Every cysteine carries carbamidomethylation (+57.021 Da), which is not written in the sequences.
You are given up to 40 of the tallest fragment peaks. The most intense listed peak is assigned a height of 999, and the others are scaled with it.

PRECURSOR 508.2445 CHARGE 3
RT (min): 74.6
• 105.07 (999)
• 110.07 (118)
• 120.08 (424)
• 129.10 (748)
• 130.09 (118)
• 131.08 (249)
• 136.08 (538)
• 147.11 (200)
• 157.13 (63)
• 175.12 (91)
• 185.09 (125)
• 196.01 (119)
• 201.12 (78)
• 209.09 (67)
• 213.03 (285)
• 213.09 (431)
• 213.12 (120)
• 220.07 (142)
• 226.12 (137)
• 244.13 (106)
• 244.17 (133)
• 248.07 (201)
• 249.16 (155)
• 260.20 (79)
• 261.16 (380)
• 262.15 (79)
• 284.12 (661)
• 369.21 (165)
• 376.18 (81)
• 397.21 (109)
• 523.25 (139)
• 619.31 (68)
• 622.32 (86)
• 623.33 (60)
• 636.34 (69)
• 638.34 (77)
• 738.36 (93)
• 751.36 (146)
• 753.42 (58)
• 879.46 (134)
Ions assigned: imm(F) at 120.08, y1-H2O at 129.10, y1-NH3 at 130.09, y2^2+ at 131.08, y1 at 147.11, a2 at 220.07, y2-NH3 at 244.13, b2 at 248.07, y2 at 261.16, int. PDA at 284.12, y3 at 376.18, int. PDAI at 397.21, y4 at 523.25, y5 at 622.32, y11^2+ at 638.34, y6 at 751.36, y7 at 879.46
Shortlist:
1. SCPDAIKEVFDNK | 99%
Modifications: only the fixed ones | Formula: C65H103N17O23S | Monoisotopic mass: 1521.7133 Da | Mass error: -1.1 ppm | Backbone bonds with an ion: 8 of 12 | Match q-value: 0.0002 | Protein match: CD9 antigen (CD9, P21926) | Residues: 180-192 | Protein's organism: Homo sapiens | Observed mass: 1521.712 Da | Order not shown by the fragments: S1-C2, P3-I6

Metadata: Organism: Homo sapiens. Conditions of this sample: material: cartilage tissue; clinical group: osteoarthritis; extract: tryptic peptide digest. The digesting enzyme was trypsin. The instrument was Q Exactive, and the fragmentation method was HCD.